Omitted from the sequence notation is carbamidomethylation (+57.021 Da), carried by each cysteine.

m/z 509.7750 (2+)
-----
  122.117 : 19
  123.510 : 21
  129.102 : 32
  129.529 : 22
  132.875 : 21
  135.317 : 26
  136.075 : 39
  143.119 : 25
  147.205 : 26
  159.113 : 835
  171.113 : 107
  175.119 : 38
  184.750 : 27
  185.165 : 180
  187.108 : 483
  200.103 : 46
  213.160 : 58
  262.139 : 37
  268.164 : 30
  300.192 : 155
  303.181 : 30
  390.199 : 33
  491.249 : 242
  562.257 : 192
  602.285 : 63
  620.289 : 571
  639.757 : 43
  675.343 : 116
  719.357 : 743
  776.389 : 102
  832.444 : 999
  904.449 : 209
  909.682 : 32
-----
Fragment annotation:
832.444 y_7
159.113 a_2
719.357 y_6
620.289 y_5
187.108 b_2
491.249 y_4
185.165 int VL-28
300.192 b_3
602.285 y_5-18
213.160 int VL
262.139 y_2
390.199 y_3
129.102 y_1-18
Interpretation: SVLVETQDK
Confidence: 99%
Alternative assignments: none found
Modified residues: none | Chemical formula: C43H75N11O17 | Theoretical neutral mass: 1017.5342 Da | Mass error: +1.2 ppm | Matched intensity: 79% | Bond coverage: 6 of 8

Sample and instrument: Species in the dataset: Spodoptera frugiperda and Trichoplusia ni. Experimental condition: strain: High Five; material: cells; extract: tryptic peptides, high pH reversed-phase prefractionated; method: MaxQuant Andromeda peak list, HCD FTMS. The proteins had been digested by trypsin. Fragment peaks have been charge-reduced to 1+ wherever their charge could be determined.